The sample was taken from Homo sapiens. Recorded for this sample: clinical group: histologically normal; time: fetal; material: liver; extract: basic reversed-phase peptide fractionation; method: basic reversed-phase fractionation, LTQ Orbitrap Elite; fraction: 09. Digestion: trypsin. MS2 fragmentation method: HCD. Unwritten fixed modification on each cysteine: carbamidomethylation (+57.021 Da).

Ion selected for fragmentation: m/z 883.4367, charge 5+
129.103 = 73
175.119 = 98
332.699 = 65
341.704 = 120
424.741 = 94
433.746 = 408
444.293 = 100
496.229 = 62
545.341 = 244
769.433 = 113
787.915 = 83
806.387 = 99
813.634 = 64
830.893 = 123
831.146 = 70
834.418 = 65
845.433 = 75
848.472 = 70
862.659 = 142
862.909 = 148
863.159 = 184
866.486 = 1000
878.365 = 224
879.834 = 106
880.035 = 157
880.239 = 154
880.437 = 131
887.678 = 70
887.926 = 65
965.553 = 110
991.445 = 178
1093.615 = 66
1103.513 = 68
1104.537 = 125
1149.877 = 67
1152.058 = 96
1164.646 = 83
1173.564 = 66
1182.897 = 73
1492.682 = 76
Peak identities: 175.119 y_1, 444.293 y_4, 545.341 y_5, 341.704 y_6 2+, 769.433 y_7, 866.486 y_8, 433.746 y_8 2+, 965.553 y_9, 1093.615 y_10, 1164.646 y_11, 787.915 y_14 2+, 845.433 y_15 2+, 878.365 b_7, 991.445 b_8, 496.229 b_8 2+, 1104.537 b_9, 1492.682 b_12, 1152.058 b_19 2+, 1149.877 b_28 3+, 1182.897 b_29 3+, 332.699 y_6-H2O 2+, 848.472 y_8-H2O, 424.741 y_8-H2O 2+, 879.834 prec-NH3 5+, 880.035 prec-NH3 5+ iso1, 880.239 prec-NH3 5+ iso2, 880.437 prec-NH3 5+ iso3
Proposed sequence: ADRDQYELLCLDNTRKPVDEYKDCHLAQVPSHTVVAR with an M+1 precursor
Confidence in the match: 90%
Modified residues: only the fixed ones
Elemental formula: C188H299N57O62S2
Monoisotopic mass: 4411.1438 Da
Explained intensity: 77%
Bonds covered: 16 of 36
Observed mass: 4412.147 Da (M+1 peak)
Stretches of unproven order: A1-E7, C10-D12, N13-D19, E20-K22, C24-L26, V34-A36